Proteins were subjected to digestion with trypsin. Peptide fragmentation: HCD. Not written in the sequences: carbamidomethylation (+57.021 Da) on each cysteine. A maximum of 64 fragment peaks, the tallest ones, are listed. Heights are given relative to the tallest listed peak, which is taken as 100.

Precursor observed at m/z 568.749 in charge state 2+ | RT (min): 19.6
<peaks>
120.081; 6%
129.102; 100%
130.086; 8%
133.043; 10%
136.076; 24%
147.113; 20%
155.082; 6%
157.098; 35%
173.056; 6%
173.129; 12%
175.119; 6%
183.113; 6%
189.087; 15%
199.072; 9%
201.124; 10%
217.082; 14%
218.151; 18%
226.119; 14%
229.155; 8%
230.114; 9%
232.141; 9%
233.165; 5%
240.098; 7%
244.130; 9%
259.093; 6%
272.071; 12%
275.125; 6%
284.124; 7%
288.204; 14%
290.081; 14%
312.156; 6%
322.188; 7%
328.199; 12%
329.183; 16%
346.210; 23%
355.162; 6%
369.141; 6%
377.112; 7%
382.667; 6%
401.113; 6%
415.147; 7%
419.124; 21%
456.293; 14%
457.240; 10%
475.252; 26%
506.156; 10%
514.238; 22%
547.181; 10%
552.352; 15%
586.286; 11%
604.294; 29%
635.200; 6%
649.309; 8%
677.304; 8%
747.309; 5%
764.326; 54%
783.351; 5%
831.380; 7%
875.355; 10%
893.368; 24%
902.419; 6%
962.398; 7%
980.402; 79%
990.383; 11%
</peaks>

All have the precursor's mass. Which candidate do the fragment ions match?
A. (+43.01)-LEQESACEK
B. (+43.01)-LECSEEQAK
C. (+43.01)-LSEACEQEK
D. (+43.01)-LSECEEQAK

(+43.01)-LSECEEQAK, option D.

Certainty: 99%
Peaks accounted for:
mz,ion
147.11,y1
218.15,y2
346.21,y3
475.25,y4
604.29,y5
764.33,y6
382.67,y6 2+
893.37,y7
980.40,y8
157.10,b1
244.13,b2
990.38,b8
130.09,y1-NH3
201.12,y2-NH3
328.20,y3-H2O
329.18,y3-NH3
457.24,y4-H2O
586.29,y5-H2O
875.36,y7-H2O
962.40,y8-H2O
226.12,b2-H2O
355.16,b3-H2O
129.10,a1
189.09,int. SE-CO
199.07,int. SE-H2O
217.08,int. SE
259.09,int. EE
272.07,int. EC-H2O
290.08,int. EC
377.11,int. SEC
401.11,int. ECE-H2O
419.12,int. ECE
506.16,int. SECE
547.18,int. CEEQ
133.04,C(cam) immonium